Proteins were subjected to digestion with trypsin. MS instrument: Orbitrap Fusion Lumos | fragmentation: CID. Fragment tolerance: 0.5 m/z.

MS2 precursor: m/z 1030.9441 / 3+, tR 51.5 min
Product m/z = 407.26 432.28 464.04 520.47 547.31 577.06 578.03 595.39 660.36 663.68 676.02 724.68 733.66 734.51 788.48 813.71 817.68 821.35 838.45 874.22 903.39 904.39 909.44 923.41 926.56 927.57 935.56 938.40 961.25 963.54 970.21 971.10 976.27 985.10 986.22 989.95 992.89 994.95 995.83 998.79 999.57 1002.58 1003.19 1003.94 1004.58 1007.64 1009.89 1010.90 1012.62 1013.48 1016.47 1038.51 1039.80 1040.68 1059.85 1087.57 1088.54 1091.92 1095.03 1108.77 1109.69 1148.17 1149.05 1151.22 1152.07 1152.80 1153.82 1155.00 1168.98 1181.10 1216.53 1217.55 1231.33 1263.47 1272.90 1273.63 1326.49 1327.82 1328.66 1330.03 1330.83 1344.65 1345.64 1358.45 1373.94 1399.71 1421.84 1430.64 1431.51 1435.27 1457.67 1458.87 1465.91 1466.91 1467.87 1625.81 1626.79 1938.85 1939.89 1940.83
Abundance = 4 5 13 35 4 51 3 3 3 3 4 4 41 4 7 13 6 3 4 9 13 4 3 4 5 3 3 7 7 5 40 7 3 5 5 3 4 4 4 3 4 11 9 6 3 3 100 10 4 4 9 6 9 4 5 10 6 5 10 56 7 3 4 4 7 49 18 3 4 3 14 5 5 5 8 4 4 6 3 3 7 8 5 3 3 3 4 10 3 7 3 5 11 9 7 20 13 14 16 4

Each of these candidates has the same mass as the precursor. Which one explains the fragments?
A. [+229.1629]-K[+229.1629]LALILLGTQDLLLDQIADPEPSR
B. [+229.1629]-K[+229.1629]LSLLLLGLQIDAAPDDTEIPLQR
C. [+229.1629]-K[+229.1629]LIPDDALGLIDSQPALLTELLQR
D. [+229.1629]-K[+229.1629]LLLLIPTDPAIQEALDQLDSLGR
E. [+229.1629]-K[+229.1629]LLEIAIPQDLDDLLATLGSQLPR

D

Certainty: 99%
Assigned peaks:
432.28 y4
547.31 y5
660.36 y6
788.48 y7
903.39 y8
1016.47 y9
1087.57 y10
1216.53 y11
1344.65 y12
1457.67 y13
1625.81 y15
1938.85 y18
970.21 y18^2
407.26 b3^2
926.56 b4
464.04 b4^2
1039.80 b5
520.47 b5^2
1152.80 b6
577.06 b6^2
676.02 b8^2
1465.91 b9
733.66 b9^2
874.22 b12^2
1002.58 b14^2
1095.03 b16^2
1152.07 b17^2
1272.90 b19^2
1373.94 b21^2
1430.64 b22^2
1458.87 b23^2
813.71 y15^2 or b3
904.39 y8+i
927.57 b4+i
1040.68 b5+i
1088.54 y10+i
1153.82 b6+i
1217.55 y11+i
1345.64 y12+i
1466.91 b9+i
1626.79 y15+i
1939.89 y18+i